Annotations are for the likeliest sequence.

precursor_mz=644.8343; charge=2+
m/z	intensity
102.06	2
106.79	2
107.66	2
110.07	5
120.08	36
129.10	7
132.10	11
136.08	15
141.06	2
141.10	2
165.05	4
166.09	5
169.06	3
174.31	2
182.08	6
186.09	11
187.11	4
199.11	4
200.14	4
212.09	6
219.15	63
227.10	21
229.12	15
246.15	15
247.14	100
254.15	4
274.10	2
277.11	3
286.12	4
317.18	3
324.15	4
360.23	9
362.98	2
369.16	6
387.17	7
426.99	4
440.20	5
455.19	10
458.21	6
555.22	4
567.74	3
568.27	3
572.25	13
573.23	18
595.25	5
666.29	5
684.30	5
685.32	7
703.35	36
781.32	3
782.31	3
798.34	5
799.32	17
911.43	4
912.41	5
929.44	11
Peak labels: 132.10 y1 +I; 246.15 y2 +N; 317.18 y3 +A; 703.35 y7; 929.44 y9 +PE; 247.14 b2 +VF; 360.23 b3 +L; 229.12 y2-NH3; 911.43 y9-H2O; 912.41 y9-NH3; 219.15 a2; 186.09 int. AN; 199.11 int. PE-CO; 227.10 int. PE; 286.12 int. PMG; 324.15 int. PEP; 387.17 int. PMGT; 458.21 int. PMGTA; 572.25 int. PMGTAN; 102.06 imm. E; 120.08 imm. F
Top hit: VFLPEPMGTANI (99%)
Modifications: none
Calculated monoisotopic mass: 1287.6533 Da
Bond coverage: 6 of 11
Protein: Basigin (BSG, P35613)
Protein's organism: Homo sapiens
Measured neutral mass: 1287.654 Da
Residues the ladder does not order: V1-F2, P4-E5, P6-T9

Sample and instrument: Species of origin: Homo sapiens. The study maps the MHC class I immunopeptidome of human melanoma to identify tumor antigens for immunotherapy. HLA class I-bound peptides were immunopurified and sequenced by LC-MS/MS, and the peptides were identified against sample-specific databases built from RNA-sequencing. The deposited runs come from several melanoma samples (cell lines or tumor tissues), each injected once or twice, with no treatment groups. Sample details: extract: MHC class I immunoprecipitated peptides. Digestion: none; peptides measured without protease treatment. Acquisition was done on orbitrap.